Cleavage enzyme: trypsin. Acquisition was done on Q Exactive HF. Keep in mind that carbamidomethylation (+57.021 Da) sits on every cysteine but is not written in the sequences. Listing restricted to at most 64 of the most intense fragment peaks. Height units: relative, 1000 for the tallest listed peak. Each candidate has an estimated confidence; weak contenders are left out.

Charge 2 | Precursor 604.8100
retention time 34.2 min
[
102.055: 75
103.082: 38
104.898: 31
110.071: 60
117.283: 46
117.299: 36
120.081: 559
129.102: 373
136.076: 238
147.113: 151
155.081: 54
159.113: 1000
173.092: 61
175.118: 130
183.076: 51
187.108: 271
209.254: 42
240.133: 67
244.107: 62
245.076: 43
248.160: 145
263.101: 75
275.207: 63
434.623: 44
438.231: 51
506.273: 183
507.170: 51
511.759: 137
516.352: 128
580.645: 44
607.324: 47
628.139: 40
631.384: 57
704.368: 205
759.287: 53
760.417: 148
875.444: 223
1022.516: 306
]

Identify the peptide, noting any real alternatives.
  SVFDEDLQKK	0.99

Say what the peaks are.
y1 at 147.113 | y2 at 275.207 | y4 at 516.352 | y5 at 631.384 | y6 at 760.417 | y7 at 875.444 | y7^2 at 438.231 | y8 at 1022.516 | y8^2 at 511.759 | b2 at 187.108 | y1-H2O at 129.102 | a2 at 159.113 | DE internal at 245.076 | FD internal at 263.101 | FDED internal at 507.170 | immonium E at 102.055 | immonium F at 120.081